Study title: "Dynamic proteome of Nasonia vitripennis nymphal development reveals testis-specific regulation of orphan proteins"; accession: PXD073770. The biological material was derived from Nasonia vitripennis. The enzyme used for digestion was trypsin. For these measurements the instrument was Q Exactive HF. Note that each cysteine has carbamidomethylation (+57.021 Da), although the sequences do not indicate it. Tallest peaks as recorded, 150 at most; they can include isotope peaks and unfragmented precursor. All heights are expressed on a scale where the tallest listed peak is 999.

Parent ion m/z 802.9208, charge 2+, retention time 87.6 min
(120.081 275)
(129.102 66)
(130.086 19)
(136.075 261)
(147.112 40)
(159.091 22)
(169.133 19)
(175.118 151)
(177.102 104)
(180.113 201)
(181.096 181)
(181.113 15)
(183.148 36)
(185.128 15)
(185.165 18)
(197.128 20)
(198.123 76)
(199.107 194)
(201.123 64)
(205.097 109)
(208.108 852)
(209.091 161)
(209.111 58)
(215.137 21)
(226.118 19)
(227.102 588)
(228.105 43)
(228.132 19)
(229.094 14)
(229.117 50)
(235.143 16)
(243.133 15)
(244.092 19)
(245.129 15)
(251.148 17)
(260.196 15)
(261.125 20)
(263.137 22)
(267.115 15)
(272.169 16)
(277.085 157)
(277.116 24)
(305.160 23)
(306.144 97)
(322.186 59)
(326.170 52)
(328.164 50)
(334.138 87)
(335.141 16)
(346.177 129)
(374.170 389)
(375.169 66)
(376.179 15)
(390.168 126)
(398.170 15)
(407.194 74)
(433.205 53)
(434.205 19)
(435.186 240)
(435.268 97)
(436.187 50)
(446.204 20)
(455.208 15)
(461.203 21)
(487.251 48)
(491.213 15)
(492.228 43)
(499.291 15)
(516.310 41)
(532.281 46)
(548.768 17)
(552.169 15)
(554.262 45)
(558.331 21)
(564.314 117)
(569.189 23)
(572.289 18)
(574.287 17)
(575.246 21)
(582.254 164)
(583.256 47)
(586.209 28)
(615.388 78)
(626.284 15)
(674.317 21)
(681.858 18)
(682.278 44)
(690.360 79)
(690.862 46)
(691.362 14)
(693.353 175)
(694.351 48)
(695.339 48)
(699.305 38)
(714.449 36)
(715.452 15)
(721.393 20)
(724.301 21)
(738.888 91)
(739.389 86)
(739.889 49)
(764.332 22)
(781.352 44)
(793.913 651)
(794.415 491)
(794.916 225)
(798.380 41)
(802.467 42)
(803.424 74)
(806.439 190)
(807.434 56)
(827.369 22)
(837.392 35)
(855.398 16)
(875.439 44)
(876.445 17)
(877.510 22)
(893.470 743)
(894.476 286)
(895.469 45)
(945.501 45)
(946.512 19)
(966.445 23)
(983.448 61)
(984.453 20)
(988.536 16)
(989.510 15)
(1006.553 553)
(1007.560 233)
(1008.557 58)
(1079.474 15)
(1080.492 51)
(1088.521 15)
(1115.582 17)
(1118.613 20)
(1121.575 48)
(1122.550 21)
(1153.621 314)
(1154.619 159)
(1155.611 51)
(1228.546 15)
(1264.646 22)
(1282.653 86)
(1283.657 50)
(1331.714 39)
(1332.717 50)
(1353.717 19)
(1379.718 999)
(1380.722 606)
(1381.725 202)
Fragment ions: 175.118 (y1), 322.186 (y2), 435.268 (y3), 564.314 (y4), 693.353 (y5), 806.439 (y6), 893.470 (y7), 1006.553 (y8), 1153.621 (y9), 1282.653 (y10), 1379.718 (y11), 690.360 (y11++), 738.888 (y12++), 226.118 (b2), 988.536 (y8-H2O), 1264.646 (y10-H2O), 208.108 (b2-H2O), 209.091 (b2-NH3), 305.160 (b3-H2O), 306.144 (b3-NH3), 435.186 (b4-NH3), 582.254 (b5-NH3), 695.339 (b6-NH3), 198.123 (a2), 793.913 (precursor-H2O++), 199.107 (PE-CO internal), 201.123 (LS internal), 215.137 (LE-CO internal), 227.102 (PE internal), 243.133 (LE internal), 277.116 (EF internal), 374.170 (PEF internal), 487.251 (PEFL internal), 574.287 (PEFLS internal), 120.081 (imm. F), 209.111 (b2-H2O iso1), 228.105 (PE internal iso1), 375.169 (PEF internal iso1), 436.187 (b4-NH3 iso1), 583.256 (b5-NH3 iso1), 690.862 (y11++ iso1), 691.362 (y11++ iso2), 694.351 (y5 iso1), 739.389 (y12++ iso1), 739.889 (y12++ iso2), 794.415 (precursor-H2O++ iso1), 794.916 (precursor-H2O++ iso2), 894.476 (y7 iso1), 1007.560 (y8 iso1), 1008.557 (y8 iso2), 1154.619 (y9 iso1), 1283.657 (y10 iso1), 1380.722 (y11 iso1), 1381.725 (y11 iso2)
Peptide: QPPEFLSLEELFR (0.99)
Explained intensity: 73%
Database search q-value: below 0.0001
Residues the ladder does not order: none